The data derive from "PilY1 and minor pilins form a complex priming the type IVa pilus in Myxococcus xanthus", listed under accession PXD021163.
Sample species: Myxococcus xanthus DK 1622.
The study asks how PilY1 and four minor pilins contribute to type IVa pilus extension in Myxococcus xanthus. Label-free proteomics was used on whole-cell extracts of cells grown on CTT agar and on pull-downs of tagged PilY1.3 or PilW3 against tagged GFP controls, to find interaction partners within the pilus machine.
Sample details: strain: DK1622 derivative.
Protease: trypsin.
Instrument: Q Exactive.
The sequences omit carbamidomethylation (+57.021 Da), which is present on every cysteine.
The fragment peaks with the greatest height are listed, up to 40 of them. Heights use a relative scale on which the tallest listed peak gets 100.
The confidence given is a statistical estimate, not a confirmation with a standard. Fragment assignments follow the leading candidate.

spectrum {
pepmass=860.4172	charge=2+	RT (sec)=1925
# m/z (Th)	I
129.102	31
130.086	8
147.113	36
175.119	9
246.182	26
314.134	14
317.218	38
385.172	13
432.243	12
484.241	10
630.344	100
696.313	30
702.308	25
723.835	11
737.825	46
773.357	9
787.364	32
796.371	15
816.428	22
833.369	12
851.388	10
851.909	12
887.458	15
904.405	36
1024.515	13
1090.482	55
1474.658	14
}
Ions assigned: y1 +K = 147.113 | y2 +V = 246.182 | y3 +A = 317.218 | y4 +D = 432.243 | y6 +PT = 630.344 | y7 +W = 816.428 | y8 +A = 887.458 | y9 +H = 1024.515 | y13 2+ = 796.371 | b5 = 696.313 | b6 +H = 833.369 | b7 +A = 904.405 | b8 +W = 1090.482 | b11 2+ +PTD = 702.308 | b12 +A = 1474.658 | b12 2+ = 737.825 | b13 2+ +V = 787.364 | y1-H2O = 129.102 | y1-NH3 = 130.086 | precursor-NH3 2+ = 851.909 | internal PTD = 314.134 | internal PTDA = 385.172 | internal PTDAV = 484.241
Proposed sequence: KWDEHHAWPTDAVK, probability 99%
Chemical formula: C79H110N22O22
Mass error: +1.9 ppm
Explained intensity: 94%
Protein: Cyclohexane-1-carbonyl-CoA dehydrogenase (MXAN_3797, Q1D5U4)
Position in protein: 30-43
Neutral mass: 1718.820 Da
Order taken from the database: W2-H5, P9-T10